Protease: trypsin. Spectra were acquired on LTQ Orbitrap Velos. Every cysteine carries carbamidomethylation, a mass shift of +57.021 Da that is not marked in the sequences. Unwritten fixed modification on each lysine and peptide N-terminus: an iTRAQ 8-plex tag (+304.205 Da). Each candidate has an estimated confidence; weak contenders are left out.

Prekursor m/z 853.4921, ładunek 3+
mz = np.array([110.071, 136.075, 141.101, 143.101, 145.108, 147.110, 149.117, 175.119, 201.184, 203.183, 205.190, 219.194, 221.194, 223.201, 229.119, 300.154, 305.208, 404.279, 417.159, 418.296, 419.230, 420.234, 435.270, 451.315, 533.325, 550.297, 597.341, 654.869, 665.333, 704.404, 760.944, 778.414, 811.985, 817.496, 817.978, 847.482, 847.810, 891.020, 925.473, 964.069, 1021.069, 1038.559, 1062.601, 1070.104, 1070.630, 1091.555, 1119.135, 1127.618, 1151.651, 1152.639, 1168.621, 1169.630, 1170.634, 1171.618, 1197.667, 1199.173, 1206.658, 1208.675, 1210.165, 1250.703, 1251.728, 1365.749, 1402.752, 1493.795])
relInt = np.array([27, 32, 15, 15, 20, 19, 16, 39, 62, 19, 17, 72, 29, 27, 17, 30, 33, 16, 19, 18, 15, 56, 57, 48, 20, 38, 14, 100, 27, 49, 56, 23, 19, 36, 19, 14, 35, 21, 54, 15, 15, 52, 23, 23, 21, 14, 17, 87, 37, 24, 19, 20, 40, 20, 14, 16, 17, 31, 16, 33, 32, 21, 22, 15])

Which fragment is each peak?
y1: 175.12
int ID: 229.12
b1: 420.23
y3: 435.27
b4++: 533.33
y4: 550.30
b6++: 654.87
y5: 665.33
b7++: 704.40
b8++: 760.94
y6: 778.41
b9++: 817.50
parent-H2O+++: 847.48
parent-NH3+++: 847.81
b10++: 891.02
y7: 925.47
y8: 1038.56
b13++: 1062.60
y15++: 1070.10
b14++: 1119.14
y9: 1151.65
y10: 1250.70
y11: 1365.75
y12: 1493.80

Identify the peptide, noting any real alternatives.
DVNKQDVLLFIDN[Deamidated]IFR 99%

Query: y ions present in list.
y1, y3, y4, y5, y6, y7, y8, y9, y10, y11, y12 and y15.

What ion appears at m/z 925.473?
m/z: 925.473 | Ion: y7 | Description: the last 7 residues (FIDNIFR), charge 1+

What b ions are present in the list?
b1, b4, b6, b7, b8, b9, b10, b13 and b14.

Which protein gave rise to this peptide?
ATP synthase subunit beta, chloroplastic (atpB, A0T0D2), residues 246 to 261.